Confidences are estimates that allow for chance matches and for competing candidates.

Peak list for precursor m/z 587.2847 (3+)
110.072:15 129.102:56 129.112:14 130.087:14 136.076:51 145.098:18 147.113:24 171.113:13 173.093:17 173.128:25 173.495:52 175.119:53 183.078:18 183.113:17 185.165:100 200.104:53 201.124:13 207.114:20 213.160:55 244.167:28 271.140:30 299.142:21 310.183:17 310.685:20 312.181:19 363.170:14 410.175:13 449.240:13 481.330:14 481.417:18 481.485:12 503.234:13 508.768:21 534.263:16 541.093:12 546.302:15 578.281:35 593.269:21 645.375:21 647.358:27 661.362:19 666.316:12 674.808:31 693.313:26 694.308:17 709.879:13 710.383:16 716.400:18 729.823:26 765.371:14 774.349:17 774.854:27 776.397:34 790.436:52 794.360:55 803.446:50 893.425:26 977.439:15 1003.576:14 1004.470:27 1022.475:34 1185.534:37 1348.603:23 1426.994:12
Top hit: VLAQYYT[Formyl]VTDEHHR
Match probability: 0.90
Next best: n/a
Monoisotopic mass: 1758.8325 Da
Precursor error: -0.2 ppm
Bond coverage: 11 of 13
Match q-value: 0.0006
Organism: Homo sapiens
Stretches of unproven order: V1-L2, A3-Q4
Interpreted peaks: 110.072 immonium H, 136.076 immonium Y, 173.128 internal VT-CO, 175.119 y1, 183.113 internal VT-H2O, 185.165 a2, 200.104 internal AQ, 201.124 internal VT, 213.160 b2, 312.181 y2, 363.170 internal AQY, 449.240 y3, 503.234 y8-NH3 2+, 578.281 y4, 593.269 y9 2+, 674.808 y10 2+, 693.313 y5, 729.823 y11-H2O 2+, 774.349 y12 2+, 774.854 y12 2+ iso1, 794.360 y6, 893.425 y7, 1004.470 y8-H2O, 1022.475 y8, 1185.534 y9, 1348.603 y10

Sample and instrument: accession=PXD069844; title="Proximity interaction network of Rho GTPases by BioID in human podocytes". The sample analysed here came from Homo sapiens. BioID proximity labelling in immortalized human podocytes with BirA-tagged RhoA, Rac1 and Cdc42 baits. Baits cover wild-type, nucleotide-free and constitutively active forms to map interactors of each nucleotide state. Experimental condition: material: immortalized podocytes, streptavidin pulldown; treatment: BioID bait Rac1; genotype: wild type. Proteins were cut into peptides with trypsin. The instrument was Orbitrap Fusion.